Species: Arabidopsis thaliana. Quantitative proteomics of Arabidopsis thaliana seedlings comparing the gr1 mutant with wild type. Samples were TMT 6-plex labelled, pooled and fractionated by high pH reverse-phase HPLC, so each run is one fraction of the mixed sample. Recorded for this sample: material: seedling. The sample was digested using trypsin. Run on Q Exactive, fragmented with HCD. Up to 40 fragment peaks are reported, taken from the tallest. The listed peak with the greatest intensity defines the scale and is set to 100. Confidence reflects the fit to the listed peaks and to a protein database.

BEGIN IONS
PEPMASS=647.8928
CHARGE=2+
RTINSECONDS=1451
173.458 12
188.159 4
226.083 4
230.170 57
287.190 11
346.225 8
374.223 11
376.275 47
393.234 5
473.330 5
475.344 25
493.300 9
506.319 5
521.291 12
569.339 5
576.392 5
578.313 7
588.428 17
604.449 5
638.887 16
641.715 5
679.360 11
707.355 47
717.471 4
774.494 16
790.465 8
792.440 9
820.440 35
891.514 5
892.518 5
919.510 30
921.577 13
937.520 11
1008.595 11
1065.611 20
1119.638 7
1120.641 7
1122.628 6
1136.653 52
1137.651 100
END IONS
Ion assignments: 376.275 is y1; 475.344 is y2; 588.428 is y3; 717.471 is y4; 774.494 is y5; 1008.595 is y7; 287.190 is b1; 374.223 is b2; 521.291 is b3; 578.313 is b4; 707.355 is b5; 820.440 is b6; 919.510 is b7; 346.225 is a2; 493.300 is a3; 679.360 is a5; 792.440 is a6; 891.514 is a7; 638.887 is prec-H2O^2; 230.170 is tag ion; 892.518 is a7 13C
ID: [TMT6plex]-GSFGEIVK[TMT6plex]
Reliability: secure, 99%
Could also be: none found
Calculated mass: 1293.7698 Da
Error: +0.9 ppm
Share of listed intensity explained: 59%
Cleavages seen: 7 of 7
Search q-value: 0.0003